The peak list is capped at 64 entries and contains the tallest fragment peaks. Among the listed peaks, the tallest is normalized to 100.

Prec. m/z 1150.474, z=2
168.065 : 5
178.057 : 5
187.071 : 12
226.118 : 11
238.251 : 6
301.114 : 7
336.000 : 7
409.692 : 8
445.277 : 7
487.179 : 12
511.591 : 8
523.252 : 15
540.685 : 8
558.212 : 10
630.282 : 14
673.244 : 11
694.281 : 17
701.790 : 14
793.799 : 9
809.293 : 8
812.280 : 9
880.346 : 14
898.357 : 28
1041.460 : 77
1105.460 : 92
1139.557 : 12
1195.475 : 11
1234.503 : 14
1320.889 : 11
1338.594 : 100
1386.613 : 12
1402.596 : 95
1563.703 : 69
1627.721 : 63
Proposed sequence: GEGEGQDPQPAEPQADERM[Oxidation]DQ (prob. 90%)
PTMs: oxidation on M19; Formula: C90H138N28O41S; Share of listed intensity explained: 84%; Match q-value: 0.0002; Observed mass: 2298.933 Da
Identified fragments: {"694.281": "y5", "880.346": "y7", "1105.460": "y9", "1234.503": "y10", "1402.596": "y12", "701.790": "y12^2+", "1627.721": "y14", "187.071": "b2", "558.212": "b6", "673.244": "b7", "898.357": "b9", "1195.475": "b12", "630.282": "y5-64", "1041.460": "y9-64", "1338.594": "y12-64", "1563.703": "y14-64", "226.118": "PQ internal", "301.114": "GQD internal", "523.252": "PQPAE internal"}

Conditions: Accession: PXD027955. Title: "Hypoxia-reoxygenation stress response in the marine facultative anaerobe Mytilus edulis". Taxon: Mytilus edulis. Sample details: material: digestive gland mitochondria; extract: phosphoprotein enrichment; treatment: normoxic control. Digestion was done with trypsin. Measurements were performed with Q Exactive as the instrument.